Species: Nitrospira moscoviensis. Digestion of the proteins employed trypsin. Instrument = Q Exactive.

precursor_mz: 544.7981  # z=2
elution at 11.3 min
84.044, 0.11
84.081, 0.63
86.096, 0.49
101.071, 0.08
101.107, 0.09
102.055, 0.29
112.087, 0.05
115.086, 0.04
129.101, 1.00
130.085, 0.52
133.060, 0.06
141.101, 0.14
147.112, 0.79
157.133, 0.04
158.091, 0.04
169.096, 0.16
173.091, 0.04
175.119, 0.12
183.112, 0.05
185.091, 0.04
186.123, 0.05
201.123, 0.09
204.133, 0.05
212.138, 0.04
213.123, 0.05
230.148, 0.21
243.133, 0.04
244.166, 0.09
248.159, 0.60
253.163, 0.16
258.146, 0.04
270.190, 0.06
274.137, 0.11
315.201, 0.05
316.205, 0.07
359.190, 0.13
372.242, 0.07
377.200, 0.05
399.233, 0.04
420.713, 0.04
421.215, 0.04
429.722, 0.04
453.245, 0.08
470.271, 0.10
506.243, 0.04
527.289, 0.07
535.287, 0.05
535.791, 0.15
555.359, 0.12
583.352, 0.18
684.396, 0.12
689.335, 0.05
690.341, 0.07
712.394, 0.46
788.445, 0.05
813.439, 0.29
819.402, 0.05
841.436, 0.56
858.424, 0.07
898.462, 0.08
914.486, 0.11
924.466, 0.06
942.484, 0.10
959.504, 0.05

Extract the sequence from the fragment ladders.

The 2+ precursor ion, m/z 544.7981, has neutral mass 1087.582 Da.

Here is the y series, read from the C-terminus and starting from water plus a proton (19.018):
y1 147.112: +128.094 = K
y2 248.159: +101.047 = T
y3 377.200: +129.041 = E
y4 506.243: +129.043 = E
y? 819.402: +313.159 = a stretch that the mass alone does not identify
Last y ion to whole peptide (MH+): 269.19 = a gap that fits L/I + R (order open)

Start at 1.007 (a proton) and follow the b series from the N-terminus:
b2 270.190: +269.183 = a gap that fits L/I + R (order open)
b3 399.233: +129.043 = E
b4 470.271: +71.038 = A
b5 583.352: +113.081 = L/I
b6 712.394: +129.042 = E
b7 841.436: +129.042 = E
b8 942.484: +101.048 = T
MH+ minus water minus the last b ion: 128.09 = K

Combined: [gap 269.183]EALEETK. These steps give only the mass of each gap. Read L as L or I.

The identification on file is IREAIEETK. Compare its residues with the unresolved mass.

IR accounts for the 269.183 gap (calc. 269.185).
Total: 1087.587 Da calculated, 1087.582 Da from the precursor.

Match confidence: 0.99
Peak labels:
84.044  E-H2O immonium
84.081  K-NH3 immonium
86.096  L/I immonium
101.107  K immonium
102.055  E immonium
112.087  R-NH3 immonium
129.101  y1-H2O
130.085  y1-NH3
147.112  y1
230.148  y2-H2O
243.133  internal-IE
248.159  y2
253.163  b2-NH3
270.190  b2
359.190  y3-H2O
377.200  y3
399.233  b3
453.245  b4-NH3
470.271  b4
506.243  y4
535.791  prec-H2O++
555.359  a5
583.352  b5
684.396  a6
712.394  b6
813.439  a7
819.402  y7
841.436  b7
914.486  a8
924.466  b8-H2O
942.484  b8